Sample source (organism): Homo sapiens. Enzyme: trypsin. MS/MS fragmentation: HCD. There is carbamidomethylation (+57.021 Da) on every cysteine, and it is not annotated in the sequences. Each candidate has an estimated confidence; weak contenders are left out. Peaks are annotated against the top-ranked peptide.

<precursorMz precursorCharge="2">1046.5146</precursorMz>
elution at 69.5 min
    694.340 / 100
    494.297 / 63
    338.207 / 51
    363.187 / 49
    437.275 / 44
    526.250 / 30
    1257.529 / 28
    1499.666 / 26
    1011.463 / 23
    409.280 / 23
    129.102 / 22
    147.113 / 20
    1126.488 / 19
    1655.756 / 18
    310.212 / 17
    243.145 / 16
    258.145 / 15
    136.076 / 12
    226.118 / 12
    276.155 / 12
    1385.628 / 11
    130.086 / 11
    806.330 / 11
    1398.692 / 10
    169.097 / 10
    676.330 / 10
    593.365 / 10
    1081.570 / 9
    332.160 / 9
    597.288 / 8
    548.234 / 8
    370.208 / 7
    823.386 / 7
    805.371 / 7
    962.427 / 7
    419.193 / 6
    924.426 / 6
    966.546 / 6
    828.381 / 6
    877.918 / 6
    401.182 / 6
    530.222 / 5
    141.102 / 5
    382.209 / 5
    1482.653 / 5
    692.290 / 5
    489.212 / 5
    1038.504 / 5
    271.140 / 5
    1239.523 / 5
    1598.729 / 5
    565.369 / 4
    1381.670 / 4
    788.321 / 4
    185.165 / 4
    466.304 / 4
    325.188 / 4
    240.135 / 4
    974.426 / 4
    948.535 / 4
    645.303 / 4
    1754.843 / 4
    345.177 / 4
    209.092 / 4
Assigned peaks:
y1	147.113
y2	276.155
y3	363.187
y4	526.250
y5	597.288
y6	694.340
y7	823.386
y8	924.426
y9	1011.463
y10	1126.488
y11	1257.529
y12	1385.628
y13	1499.666
y14	1598.729
y15	1655.756
y15++	828.381
y16++	877.918
b3	338.207
b4	437.275
b5	494.297
b6	593.365
b9	966.546
b10	1081.570
b13	1398.692
y1-H2O	129.102
y1-NH3	130.086
y2-H2O	258.145
y3-H2O	345.177
y6-H2O	676.330
y7-H2O	805.371
y11-H2O	1239.523
b9-H2O	948.535
b13-NH3	1381.670
a3	310.212
a4	409.280
a5	466.304
a6	565.369
internal PA-CO	141.102
internal PA	169.097
internal NK	243.145
internal GVN	271.140
internal PAY	332.160
internal VGVN	370.208
internal PAYS	419.193
internal NKMD	489.212
internal PAYSE	548.234
Y immonium	136.076
Matches:
1) (pyro)-QLIVGVNKMDSTEPAYSEK - 0.99
Chemical formula: C91H146N22O32S | Error: -2.3 ppm | Share of listed intensity explained: 90% | Backbone bonds with an ion: 16 of 18 | Stretches of unproven order: Q1-I3